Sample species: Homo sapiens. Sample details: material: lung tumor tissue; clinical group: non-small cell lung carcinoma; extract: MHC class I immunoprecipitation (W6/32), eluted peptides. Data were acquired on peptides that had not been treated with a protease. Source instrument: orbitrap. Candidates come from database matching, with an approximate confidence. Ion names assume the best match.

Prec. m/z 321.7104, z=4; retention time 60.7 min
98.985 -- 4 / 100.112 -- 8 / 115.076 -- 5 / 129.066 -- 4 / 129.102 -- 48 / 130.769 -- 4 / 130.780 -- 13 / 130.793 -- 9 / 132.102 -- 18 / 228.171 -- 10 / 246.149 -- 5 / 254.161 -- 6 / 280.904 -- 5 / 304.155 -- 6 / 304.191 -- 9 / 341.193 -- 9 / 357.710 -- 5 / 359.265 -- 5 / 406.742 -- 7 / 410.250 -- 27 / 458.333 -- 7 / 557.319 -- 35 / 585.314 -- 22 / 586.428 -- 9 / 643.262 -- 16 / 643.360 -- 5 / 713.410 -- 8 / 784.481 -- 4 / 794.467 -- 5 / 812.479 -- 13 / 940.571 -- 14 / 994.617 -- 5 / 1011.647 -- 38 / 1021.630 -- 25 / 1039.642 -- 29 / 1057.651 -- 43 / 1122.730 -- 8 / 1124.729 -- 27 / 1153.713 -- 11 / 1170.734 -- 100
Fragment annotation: {"132.102": "y1 +L", "359.265": "y3 +KV", "458.333": "y4 +V", "586.428": "y5 +K", "1170.734": "y10", "1153.713": "y10-NH3", "341.193": "b6-NH3^2", "585.314": "internal PRSPF", "713.410": "internal PRSPFK"}
Call: IPRSPFKVKVL
ID confidence: 99%
Alternatives: none found
Mods: none
Error: -0.0 ppm
Bonds covered: 5 of 10
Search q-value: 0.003
Protein match: Filamin-B (FLNB, O75369)
Protein's organism: Homo sapiens